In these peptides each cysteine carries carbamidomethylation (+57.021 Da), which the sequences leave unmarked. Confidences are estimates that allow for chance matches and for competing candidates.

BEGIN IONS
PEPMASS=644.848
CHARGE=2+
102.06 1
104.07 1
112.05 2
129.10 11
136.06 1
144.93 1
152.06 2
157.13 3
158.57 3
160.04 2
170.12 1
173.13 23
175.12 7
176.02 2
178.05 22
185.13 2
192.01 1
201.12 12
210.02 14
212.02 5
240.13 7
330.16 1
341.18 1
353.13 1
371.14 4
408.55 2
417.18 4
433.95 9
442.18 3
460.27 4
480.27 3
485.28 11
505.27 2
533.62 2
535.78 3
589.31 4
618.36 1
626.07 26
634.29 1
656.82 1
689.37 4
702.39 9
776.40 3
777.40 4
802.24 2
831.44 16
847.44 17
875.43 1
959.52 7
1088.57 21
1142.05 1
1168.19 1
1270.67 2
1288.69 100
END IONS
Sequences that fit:
1. SIEKELEWVR (prob. 0.99)
Mods: none; Bonds covered: 7 of 9; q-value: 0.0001; Protein match: Energy-dependent translational throttle protein EttA (ettA, P0A9W4); Position in protein: 268-277; Taxon: Escherichia coli
Assigned peaks:
ion	m/z
parent	1288.69
a2	173.13
y8	1088.57
y6	831.44
b2	201.12
y5	702.39
y7	959.52
y1	175.12
y3	460.27
y4	589.31
y8-18^2+	535.78
y7^2+	480.27
immonium E	102.06
b3	330.16

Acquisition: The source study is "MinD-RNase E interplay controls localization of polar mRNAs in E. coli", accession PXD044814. Sampled organism(s): Escherichia coli. Experimental condition: strain: chi1488 (minicell-producing); material: minicells (cell poles); extract: anti-GFP pull-down of MS2-GFP-bound RNA, on-bead tryptic digest. The peptides result from digestion with trypsin. The measurements were made on Q Exactive Plus. Where isotope peaks gave a fragment's charge, it was converted to its singly charged m/z.